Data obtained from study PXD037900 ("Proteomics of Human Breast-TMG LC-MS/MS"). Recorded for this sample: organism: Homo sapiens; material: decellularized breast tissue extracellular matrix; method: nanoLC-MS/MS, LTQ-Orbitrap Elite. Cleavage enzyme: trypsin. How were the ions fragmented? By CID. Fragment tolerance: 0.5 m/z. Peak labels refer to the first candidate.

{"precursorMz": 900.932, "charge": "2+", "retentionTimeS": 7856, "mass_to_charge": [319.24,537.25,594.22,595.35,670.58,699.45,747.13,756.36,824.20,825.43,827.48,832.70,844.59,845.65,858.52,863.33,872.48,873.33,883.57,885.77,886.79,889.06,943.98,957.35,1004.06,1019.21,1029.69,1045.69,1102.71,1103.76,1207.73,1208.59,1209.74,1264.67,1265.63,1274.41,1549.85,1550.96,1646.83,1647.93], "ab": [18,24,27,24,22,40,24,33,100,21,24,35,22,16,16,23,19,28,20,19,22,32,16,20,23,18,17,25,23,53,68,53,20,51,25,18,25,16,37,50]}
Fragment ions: {"y3": 319.24, "b6": 537.25, "b7": 594.22, "y7": 699.45, "y16^2": 747.13, "y8": 756.36, "y18^2": 824.20, "y9": 827.48, "y19^2": 872.48, "b12": 1045.69, "b13": 1102.71, "y13": 1207.73, "y13 13C": 1208.59, "y14": 1264.67, "y14 13C": 1265.63, "y17": 1549.85, "y17 13C": 1550.96, "y18": 1646.83}
Sequences that fit:
* GPPGPMGPP(+15.99)GLAGPPGESGR [favoured]
Precursor neutral mass: 1799.849 Da